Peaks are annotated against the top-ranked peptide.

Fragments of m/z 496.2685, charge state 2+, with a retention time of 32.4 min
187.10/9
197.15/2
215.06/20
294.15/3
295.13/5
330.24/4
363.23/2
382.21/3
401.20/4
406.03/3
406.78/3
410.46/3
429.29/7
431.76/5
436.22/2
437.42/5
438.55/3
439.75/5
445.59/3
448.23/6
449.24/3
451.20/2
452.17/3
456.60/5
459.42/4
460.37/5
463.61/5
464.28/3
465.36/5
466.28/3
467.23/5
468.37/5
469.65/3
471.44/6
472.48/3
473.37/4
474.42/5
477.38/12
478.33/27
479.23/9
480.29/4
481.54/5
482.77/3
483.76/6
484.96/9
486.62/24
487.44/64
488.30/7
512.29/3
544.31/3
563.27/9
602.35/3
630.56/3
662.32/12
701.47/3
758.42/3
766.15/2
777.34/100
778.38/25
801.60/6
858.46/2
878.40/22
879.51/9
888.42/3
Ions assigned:
y4	448.23
y5	563.27
y6	662.32
y7	777.34
y8	878.40
b2	215.06
b4	429.29
b5	544.31
b7	758.42
b2-H2O	197.15
a2	187.10
a4	401.20
parent-H2O^2	487.44
y7+i	778.38
y8+i	879.51
Best candidate: ITDVDTLSK (prob. 99%)
Formula: C42H74N10O17; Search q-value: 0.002; Protein: Glutamate 2,3-aminomutase (eam, Q185C5); Precursor neutral mass: 990.522 Da; Order not fixed by the main ion series: T6-L7, S8-K9

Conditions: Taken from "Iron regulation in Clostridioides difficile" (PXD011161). This one is from Clostridioides difficile 050-P50-2011. Conditions of this sample: material: cells (cytoplasmic proteome); genotype: wild type; treatment: low iron; dose: 0.2 µM iron; time: exponential growth phase; medium: Clostridium difficile minimal medium (CDMM). Cleavage enzyme: trypsin. Note that the data were acquired on LTQ Orbitrap Elite with CID fragmentation. Low-resolution MS/MS; allow 0.5 m/z on fragment masses.